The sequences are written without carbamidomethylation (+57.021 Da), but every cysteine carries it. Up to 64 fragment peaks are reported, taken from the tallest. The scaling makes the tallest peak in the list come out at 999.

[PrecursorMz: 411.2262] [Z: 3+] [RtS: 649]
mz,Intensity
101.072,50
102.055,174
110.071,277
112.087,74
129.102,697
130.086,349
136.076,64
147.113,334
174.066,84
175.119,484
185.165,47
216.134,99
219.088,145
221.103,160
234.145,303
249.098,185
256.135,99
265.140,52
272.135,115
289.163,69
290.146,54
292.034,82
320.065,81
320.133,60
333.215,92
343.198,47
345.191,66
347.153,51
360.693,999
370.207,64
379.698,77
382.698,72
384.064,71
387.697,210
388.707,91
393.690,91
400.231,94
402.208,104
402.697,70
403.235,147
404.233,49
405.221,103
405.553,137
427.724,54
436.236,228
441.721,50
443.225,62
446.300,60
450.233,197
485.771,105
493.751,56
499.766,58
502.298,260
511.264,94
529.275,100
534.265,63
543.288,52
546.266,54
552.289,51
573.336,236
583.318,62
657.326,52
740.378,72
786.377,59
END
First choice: RDKEQELVSK
Confidence: near certain, 99%
Next best: -
Modifications: none
Elemental formula: C51H90N16O19
Theoretical neutral mass: 1230.6568 Da
Mass error: -0.0 ppm
Matched intensity: 41%
Bonds covered: 8 of 9
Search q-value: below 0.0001
Protein's organism: Marchantia polymorpha
Residues whose order the peaks leave open: R1-D2
Fragment ions:
| m/z | ion |
|---|---|
| 129.10 | y1-H2O |
| 130.09 | y1-NH3 |
| 147.11 | y1 |
| 234.15 | y2 |
| 450.23 | b7 2+ |
| 102.06 | E immonium |
| 405.55 | precursor-NH3 3+ |
| 272.14 | b2 |
| 405.22 | precursor-H2O 3+ |
| 529.28 | b4 |
| 216.13 | y2-H2O |
| 256.14 | b4-H2O 2+ |
| 511.26 | b4-H2O |
| 400.23 | b3 |
| 333.22 | y3 |
| 393.69 | b6 2+ |
| 112.09 | R-NH3 immonium |
| 446.30 | y4 |
| 786.38 | b6 |
| 499.77 | b8 2+ |
| 657.33 | b5 |
| 543.29 | b9 2+ |
| 265.14 | b4 2+ |
| 101.07 | Q immonium |
| 441.72 | b7-NH3 2+ |
| 343.20 | y6-H2O 2+ |

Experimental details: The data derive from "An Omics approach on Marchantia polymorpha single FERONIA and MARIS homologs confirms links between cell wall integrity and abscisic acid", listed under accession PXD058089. organism=Marchantia polymorpha. The sample: run type: fraction series; material: thallus with rhizoids; pooled conditions: Tak-1, Tak-2, Mpfer-1, Mpmri-1; extract: strong cation exchange fractionation; fraction: SCX fraction 8. Proteins were proteolysed with trypsin. The spectra come from Q Exactive Plus, and fragmentation was by HCD.